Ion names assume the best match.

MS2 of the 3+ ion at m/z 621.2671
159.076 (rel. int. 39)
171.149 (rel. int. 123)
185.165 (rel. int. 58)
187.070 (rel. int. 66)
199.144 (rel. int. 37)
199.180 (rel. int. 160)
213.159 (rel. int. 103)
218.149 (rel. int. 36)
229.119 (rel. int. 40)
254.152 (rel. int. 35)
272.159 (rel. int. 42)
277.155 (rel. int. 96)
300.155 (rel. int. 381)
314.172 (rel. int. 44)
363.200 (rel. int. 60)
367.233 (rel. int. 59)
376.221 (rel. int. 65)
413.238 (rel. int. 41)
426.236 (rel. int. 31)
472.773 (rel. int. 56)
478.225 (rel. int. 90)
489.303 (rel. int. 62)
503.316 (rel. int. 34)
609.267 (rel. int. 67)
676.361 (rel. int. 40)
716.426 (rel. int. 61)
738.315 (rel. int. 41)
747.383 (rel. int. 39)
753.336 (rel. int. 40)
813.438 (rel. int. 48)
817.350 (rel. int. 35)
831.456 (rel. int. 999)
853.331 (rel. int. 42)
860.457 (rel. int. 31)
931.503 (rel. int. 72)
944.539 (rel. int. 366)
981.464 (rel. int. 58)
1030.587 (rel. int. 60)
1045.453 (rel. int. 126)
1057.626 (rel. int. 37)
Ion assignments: 363.200 [y3], 478.225 [y4], 609.267 [y5], 738.315 [y6], 853.331 [y7]
Candidate peptides: {"EDIFKDNFDEMDTSR": "90%"}
Elemental formula: C78H116N20O31S
Share of listed intensity explained: 8%
Observed mass: 1860.779 Da

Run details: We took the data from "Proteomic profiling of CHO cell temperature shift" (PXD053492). This one is from Cricetulus griseus. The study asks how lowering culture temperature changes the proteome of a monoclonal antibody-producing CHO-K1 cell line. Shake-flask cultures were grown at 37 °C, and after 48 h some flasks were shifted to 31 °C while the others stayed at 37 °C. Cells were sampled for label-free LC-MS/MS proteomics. Cleavage enzyme: trypsin. Recorded with HCD fragmentation (instrument: Orbitrap Eclipse).